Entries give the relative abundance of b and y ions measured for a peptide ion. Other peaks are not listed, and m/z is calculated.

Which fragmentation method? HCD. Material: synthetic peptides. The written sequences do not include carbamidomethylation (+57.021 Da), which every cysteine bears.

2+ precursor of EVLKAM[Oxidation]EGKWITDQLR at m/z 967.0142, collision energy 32
175.119;38 [y1]
229.118;90 [b2]
288.203;8 [y2]
342.202;15 [b3]
416.262;79 [y3]
470.297;13 [b4]
531.289;13 [y4]
541.334;33 [b5]
632.336;59 [y5]
732.369;28 [y12(2+)]
745.420;44 [y6]
796.417;67 [y13(2+)]
852.959;54 [y14(2+)]
931.500;95 [y7]
1059.595;26 [y8]
1116.616;100 [y9]
1245.659;62 [y10]
1392.694;38 [y11]
1463.731;62 [y12]
1591.826;15 [y13]

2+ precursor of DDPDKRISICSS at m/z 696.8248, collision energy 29
106.050;1 [y1]
193.082;6 [y2]
231.061;4 [b2]
328.114;1 [b3]
353.113;17 [y3]
443.141;1 [b4]
464.230;2 [b8(2+)]
466.197;1 [y4]
475.758;13 [y8(2+)]
520.772;3 [b9(2+)]
533.271;2 [y9(2+)]
581.798;100 [y10(2+)]
600.788;8 [b10(2+)]
639.311;19 [y11(2+)]
644.304;6 [b11(2+)]
666.313;2 [y6]
727.337;2 [b6]
822.414;5 [y7]
840.421;2 [b7]
927.453;3 [b8]
950.509;8 [y8]
1040.537;8 [b9]
1065.536;4 [y9]
1162.589;4 [y10]

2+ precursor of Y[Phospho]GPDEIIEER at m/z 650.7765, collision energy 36
175.119;57 [y1]
301.058;3 [b2]
304.162;61 [y2]
433.204;56 [y3]
500.751;27 [y8(2+)]
513.138;5 [b4]
529.262;3 [y9(2+)]
546.288;100 [y4]
642.181;4 [b5]
659.372;65 [y5]
788.415;58 [y6]
903.442;61 [y7]
1000.495;13 [y8]
1057.516;13 [y9]

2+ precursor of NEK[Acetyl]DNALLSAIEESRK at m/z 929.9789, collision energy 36
147.113;4 [y1]
244.093;9 [b2]
390.246;31 [y3]
414.198;43 [b3]
519.289;15 [y4]
529.225;18 [b4]
648.331;27 [y5]
714.305;24 [b6]
761.415;21 [y6]
832.452;36 [y7]
919.484;100 [y8]
1032.568;95 [y9]
1145.652;75 [y10]
1216.690;37 [y11]
1330.733;32 [y12]
1445.759;37 [y13]

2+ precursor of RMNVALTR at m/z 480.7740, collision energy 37
175.119;100 [y1]
251.134;2 [b4(2+)]
276.167;13 [y2]
286.652;5 [b5(2+)]
288.149;4 [b2]
389.251;7 [y3]
402.192;17 [b3]
460.288;19 [y4]
501.260;35 [b4]
559.356;15 [y5]
572.297;66 [b5]
673.399;44 [y6]
685.381;40 [b6]
786.429;14 [b7]
804.440;53 [y7]

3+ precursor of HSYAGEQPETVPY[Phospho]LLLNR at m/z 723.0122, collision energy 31
175.119;9 [y1]
225.098;2 [b2]
289.162;3 [y2]
323.135;2 [b6(2+)]
388.162;2 [b3]
402.246;3 [y3]
459.199;7 [b4]
484.752;100 [y7(2+)]
515.330;2 [y4]
516.220;5 [b5]
534.286;8 [y8(2+)]
550.736;3 [b10(2+)]
628.414;5 [y5]
645.263;13 [b6]
773.321;61 [b7]
871.444;3 [y6]
968.497;95 [y7]
999.417;2 [b9]
1067.565;3 [y8]
1100.464;6 [b10]
1168.613;9 [y9]
1199.533;10 [b11]
1394.708;2 [y11]